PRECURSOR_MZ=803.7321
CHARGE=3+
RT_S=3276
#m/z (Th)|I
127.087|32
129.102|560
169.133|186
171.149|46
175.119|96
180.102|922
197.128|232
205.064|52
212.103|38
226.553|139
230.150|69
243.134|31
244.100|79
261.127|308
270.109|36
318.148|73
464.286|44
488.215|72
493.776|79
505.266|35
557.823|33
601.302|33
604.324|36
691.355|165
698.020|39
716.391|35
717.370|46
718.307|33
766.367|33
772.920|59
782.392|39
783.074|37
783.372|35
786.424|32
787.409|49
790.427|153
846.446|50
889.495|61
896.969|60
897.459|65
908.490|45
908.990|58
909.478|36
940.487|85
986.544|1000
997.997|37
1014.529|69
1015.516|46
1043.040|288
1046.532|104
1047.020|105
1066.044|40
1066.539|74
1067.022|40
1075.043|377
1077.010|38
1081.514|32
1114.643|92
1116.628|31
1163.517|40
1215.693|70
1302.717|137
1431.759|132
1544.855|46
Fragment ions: 175.12 (y1 +R) | 604.32 (y5) | 691.36 (y6 +S) | 790.43 (y7 +V) | 889.50 (y8 +V) | 986.54 (y9 +P) | 493.78 (y9^2) | 1114.64 (y10 +K) | 557.82 (y10^2) | 1215.69 (y11 +T) | 1302.72 (y12 +S) | 1431.76 (y13 +E) | 716.39 (y13^2) | 1544.86 (y14 +I) | 772.92 (y14^2) | 846.45 (y15^2 +M(+15.99)) | 896.97 (y16^2 +T) | 940.49 (y17^2 +S) | 998.00 (y18^2 +D) | 1046.53 (y19^2 +P) | 698.02 (y19^3) | 1075.04 (y20^2 +G) | 261.13 (b2 +LM(+15.99)) | 318.15 (b3 +G) | 718.31 (b7) | 908.49 (y17-64^2) | 1014.53 (y19-64^2) | 1043.04 (y20-64^2) | 1066.04 (y20-18^2) | 1066.54 (y20-17^2) | 197.13 (b2-64) | 205.06 (int(M(+15.99)G)) | 230.15 (int(TK)) | 243.13 (int(IE)) | 270.11 (int(GPD)) | 908.99 (y17-64^2 isotope)
Proposed peptides: {"LM(+15.99)GPDSTM(+15.99)IESTKPVVSVC(+57.02)AVR": "confident, 99%"}
PTMs: oxidation on M2, oxidation on M8 and carbamidomethylation on C19 | Intensity explained: 60% | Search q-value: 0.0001 | Neutral mass: 2408.174 Da

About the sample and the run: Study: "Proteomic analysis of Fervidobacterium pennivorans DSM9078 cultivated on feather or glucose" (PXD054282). Taxon: Fervidobacterium pennivorans DSM 9078. Sample details: strain: DSM 9078; genome: CP003260. The digest was prepared with trypsin. Data were collected on Orbitrap Exploris 480.